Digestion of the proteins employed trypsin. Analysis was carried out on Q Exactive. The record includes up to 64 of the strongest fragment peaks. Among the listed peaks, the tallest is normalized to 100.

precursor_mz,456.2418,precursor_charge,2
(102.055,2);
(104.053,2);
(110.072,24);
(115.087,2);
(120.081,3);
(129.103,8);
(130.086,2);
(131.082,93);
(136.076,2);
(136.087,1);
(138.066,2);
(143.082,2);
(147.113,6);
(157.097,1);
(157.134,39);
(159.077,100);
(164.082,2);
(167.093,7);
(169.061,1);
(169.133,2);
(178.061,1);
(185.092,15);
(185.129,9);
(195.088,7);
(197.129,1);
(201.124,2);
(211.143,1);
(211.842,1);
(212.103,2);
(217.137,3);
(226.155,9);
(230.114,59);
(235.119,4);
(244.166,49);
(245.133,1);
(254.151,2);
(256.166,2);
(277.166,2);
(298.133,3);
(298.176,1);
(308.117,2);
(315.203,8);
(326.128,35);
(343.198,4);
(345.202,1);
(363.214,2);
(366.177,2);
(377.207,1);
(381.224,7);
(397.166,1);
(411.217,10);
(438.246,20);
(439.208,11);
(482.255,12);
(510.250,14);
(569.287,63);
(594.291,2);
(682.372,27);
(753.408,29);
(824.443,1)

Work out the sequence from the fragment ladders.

Given a precursor m/z of 456.2418 and a charge of 2+, the neutral mass equals 910.469 Da.

Reading from the C-terminal end, the y series starts at water plus a proton (19.018):
y1 147.113: +128.095 = K
y2 244.166: +97.053 = P
y3 381.224: +137.058 = H
y4 438.246: +57.022 = G
y5 569.287: +131.041 = M
y6 682.372: +113.085 = L/I
y7 753.408: +71.036 = A
y8 824.443: +71.035 = A
Delta (MH+ - last y): 87.03 = S

Reading from the N-terminal end, the b series starts at a proton (1.007):
b2 159.077: +158.070 = a mass that would fit A + S, or G + T
b3 230.114: +71.037 = A
b4 343.198: +113.084 = L/I

Result: SAAIMGHPK, 910.469 Da (calculated). These steps cannot tell L from I.

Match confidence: confident
Ions assigned:
- 104.053: imm(M)
- 110.072: imm(H)
- 115.087: internal-AA-CO
- 129.103: y1-H2O
- 130.086: y1-NH3
- 131.082: a2
- 143.082: internal-AA
- 147.113: y1
- 157.134: internal-AI-CO
- 159.077: b2
- 167.093: internal-GH-CO
- 185.129: internal-AI
- 195.088: internal-GH
- 212.103: b3-H2O
- 217.137: internal-IM-CO
- 226.155: y2-H2O
- 230.114: b3
- 235.119: internal-HP
- 244.166: y2
- 245.133: internal-IM
- 256.166: internal-AAI
- 315.203: a4
- 326.128: internal-MGH
- 343.198: b4
- 363.214: y3-H2O
- 377.207: y7++
- 381.224: y3
- 438.246: y4
- 569.287: y5
- 682.372: y6
- 753.408: y7
- 824.443: y8